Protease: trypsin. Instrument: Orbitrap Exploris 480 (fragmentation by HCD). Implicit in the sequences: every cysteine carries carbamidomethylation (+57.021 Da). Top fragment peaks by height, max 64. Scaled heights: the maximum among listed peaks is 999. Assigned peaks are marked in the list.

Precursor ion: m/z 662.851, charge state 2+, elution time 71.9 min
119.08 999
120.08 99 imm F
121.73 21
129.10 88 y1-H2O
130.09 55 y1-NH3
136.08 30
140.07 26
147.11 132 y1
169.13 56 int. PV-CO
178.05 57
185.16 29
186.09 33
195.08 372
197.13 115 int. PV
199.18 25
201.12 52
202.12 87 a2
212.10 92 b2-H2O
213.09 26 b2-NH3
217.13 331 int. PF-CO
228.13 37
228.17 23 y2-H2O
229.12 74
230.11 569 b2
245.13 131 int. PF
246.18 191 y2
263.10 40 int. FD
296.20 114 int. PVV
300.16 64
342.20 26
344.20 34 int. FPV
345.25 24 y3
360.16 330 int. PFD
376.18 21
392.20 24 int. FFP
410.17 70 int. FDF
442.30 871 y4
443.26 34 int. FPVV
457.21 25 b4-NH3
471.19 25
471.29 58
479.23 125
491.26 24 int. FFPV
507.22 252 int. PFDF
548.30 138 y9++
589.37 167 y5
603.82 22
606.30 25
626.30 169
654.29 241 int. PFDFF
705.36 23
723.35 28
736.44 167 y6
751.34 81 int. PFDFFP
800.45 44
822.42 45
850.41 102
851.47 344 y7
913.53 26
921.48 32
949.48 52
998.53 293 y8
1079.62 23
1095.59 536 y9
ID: TQPFDFFPVVK (prob. 99%)
Elemental formula: C66H93N13O16; Bond coverage: 9 of 10; Observed mass: 1323.687 Da; Order not fixed by the main ion series: T1-Q2
Apparently also in the isolation window: DLALISELPNIK, charge 2, m/z 663.39; its peaks: 229.12 (b2); 300.16 (b3); 471.29 (y4); 800.45 (y7); 913.53 (y8)